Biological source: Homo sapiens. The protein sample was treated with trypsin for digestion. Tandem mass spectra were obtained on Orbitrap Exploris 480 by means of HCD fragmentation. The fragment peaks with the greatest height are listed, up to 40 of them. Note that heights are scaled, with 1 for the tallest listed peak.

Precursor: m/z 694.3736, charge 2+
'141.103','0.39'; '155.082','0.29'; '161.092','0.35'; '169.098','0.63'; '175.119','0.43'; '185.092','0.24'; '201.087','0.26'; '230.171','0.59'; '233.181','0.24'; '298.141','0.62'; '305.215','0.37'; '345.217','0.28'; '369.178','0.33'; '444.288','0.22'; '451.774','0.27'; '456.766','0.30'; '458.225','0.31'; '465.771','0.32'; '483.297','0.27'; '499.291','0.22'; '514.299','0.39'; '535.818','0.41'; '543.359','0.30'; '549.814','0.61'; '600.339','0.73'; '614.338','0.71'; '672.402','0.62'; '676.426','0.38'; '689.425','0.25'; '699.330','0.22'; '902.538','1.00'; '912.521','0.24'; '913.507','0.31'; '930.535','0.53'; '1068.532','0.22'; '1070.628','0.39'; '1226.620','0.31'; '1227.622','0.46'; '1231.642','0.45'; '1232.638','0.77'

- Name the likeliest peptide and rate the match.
  [TMTpro]-RVEPGSPAEAA
Conf.: 99%

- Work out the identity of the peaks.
    902.538 a(6)
  614.338 b(9)^2
  298.141 PAE internal
  672.402 b(3)-NH3
  549.814 b(8)^2
  930.535 b(6)
  514.299 b(7)^2
  305.215 tag ion
  161.092 y(2)
  369.178 PAEA internal
  465.771 b(6)^2
  458.225 y(5)
  913.507 b(6)-NH3
  543.359 b(2)-NH3
  456.766 b(6)-H2O^2
  689.425 b(3)
  912.521 b(6)-H2O
  699.330 y(8)